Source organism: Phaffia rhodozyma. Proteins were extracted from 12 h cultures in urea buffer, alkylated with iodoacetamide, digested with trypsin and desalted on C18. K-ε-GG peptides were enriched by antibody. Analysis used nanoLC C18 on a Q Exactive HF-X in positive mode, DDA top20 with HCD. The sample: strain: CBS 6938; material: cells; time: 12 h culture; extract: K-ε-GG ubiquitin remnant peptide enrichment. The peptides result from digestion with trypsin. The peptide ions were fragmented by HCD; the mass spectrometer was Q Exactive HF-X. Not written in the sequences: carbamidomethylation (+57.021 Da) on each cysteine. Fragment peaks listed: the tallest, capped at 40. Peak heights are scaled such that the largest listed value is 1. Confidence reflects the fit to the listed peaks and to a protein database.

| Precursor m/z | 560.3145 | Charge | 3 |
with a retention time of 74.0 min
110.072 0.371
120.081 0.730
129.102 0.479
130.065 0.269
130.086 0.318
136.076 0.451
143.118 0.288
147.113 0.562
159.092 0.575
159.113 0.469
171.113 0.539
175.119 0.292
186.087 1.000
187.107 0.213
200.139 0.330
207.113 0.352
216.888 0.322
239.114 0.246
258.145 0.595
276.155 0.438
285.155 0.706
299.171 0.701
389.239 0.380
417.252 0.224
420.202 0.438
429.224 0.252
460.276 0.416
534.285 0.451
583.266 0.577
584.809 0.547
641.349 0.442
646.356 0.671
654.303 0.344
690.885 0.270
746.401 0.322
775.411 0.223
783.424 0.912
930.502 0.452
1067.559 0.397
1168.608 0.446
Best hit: IGQVITHNAVWALEK
Match confidence: near certain
PTMs: none
Formula: C77H123N21O21
Theoretical neutral mass: 1677.9202 Da
Cleavages seen: 12 of 14
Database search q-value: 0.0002
Source protein: Sterol 24-C-methyltransferase (A0A0F7SW91)
Location: 289-303
Precursor neutral mass: 1677.922 Da
Residues whose order the peaks leave open: N8-V10
Labelled peaks: 110.072 [Imm-H]; 129.102 [y1-H2O]; 130.086 [y1-NH3]; 143.118 [a2]; 147.113 [y1]; 159.092 [Imm-W]; 171.113 [b2]; 186.087 [internal-GQ]; 239.114 [internal-TH]; 258.145 [y2-H2O]; 276.155 [y2]; 285.155 [internal-GQV]; 299.171 [b3]; 389.239 [y3]; 460.276 [y4]; 534.285 [y9 2+]; 584.809 [y10 2+]; 641.349 [y11 2+]; 646.356 [y5]; 690.885 [y12 2+]; 746.401 [y13-NH3 2+]; 783.424 [y14 2+]; 930.502 [y8]; 1067.559 [y9]; 1168.608 [y10]